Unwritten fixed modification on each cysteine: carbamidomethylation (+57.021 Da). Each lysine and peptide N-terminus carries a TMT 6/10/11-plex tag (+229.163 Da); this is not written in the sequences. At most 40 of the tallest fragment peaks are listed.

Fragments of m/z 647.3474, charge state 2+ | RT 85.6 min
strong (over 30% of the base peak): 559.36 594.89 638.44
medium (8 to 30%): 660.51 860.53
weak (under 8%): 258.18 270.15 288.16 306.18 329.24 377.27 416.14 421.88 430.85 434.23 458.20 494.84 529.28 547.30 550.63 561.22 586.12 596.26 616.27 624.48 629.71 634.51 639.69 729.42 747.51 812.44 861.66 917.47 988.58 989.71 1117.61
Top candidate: FPSVSLQEAS (99%)
Error: -1.0 ppm
Bond coverage: 7 of 9
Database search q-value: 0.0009
From protein: Proline-rich protein 4 (PRR4, Q16378)
Position in protein: 107-116
Measured neutral mass: 1292.680 Da
Peptide ends: one end was not made by the enzyme
Order taken from the database: P2-S3, A9-S10
What each peak is: 306.18 -> y3; 434.23 -> y4; 917.47 -> y9; 377.27 -> b1; 561.22 -> b3; 660.51 -> b4; 747.51 -> b5; 860.53 -> b6; 988.58 -> b7; 1117.61 -> b8; 529.28 -> y5-H2O; 616.27 -> y6-H2O; 729.42 -> b5-H2O; 638.44 -> parent-H2O²⁺; 861.66 -> b6 iso1; 989.71 -> b7 iso1

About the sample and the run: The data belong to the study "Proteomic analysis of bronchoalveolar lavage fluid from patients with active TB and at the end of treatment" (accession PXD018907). Sample species: Homo sapiens. Sample conditions: material: bronchoalveolar lavage fluid supernatant; mixed groups: active TB pretreatment and end of treatment in one TMT set; extract: albumin and IgG depleted, C18 StageTip fractionated peptides; fraction: fraction 5. Peptides were generated by digestion with trypsin. Note that the data were acquired on Orbitrap Fusion Lumos with CID fragmentation. Fragments were measured at unit resolution, so match them within 0.5 m/z.